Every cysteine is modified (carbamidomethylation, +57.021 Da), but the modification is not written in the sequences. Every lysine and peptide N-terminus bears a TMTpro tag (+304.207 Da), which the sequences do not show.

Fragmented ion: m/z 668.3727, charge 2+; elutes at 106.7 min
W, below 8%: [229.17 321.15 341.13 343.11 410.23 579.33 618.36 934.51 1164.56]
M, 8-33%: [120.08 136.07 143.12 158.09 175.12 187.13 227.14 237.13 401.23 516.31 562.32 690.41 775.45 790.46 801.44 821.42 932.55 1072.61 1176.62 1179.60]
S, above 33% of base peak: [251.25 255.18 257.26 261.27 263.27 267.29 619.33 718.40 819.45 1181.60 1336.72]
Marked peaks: 562.32 is b3, 619.33 is b4, 690.41 is a5, 718.40 is b5, 801.44 is b6-H2O, 819.45 is b6, 932.55 is b7, 1072.61 is b9-H2O
Suggested sequence: AADGVTLTGIN - confident, 99%
Intensity explained: 22%
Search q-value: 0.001
Order taken from the database: A1-D3, T8-N11

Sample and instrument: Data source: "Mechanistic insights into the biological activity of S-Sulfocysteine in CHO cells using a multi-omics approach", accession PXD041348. Sample source (organism): Cricetulus griseus. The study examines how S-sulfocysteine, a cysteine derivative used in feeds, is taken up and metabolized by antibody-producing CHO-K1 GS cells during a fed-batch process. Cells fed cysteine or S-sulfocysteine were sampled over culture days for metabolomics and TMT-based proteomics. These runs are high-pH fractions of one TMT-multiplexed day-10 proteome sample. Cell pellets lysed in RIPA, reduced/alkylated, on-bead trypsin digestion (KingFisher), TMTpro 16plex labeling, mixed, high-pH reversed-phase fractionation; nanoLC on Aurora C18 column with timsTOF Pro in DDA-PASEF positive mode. Enzymatic digestion was performed using trypsin. The data come from timsTOF Pro.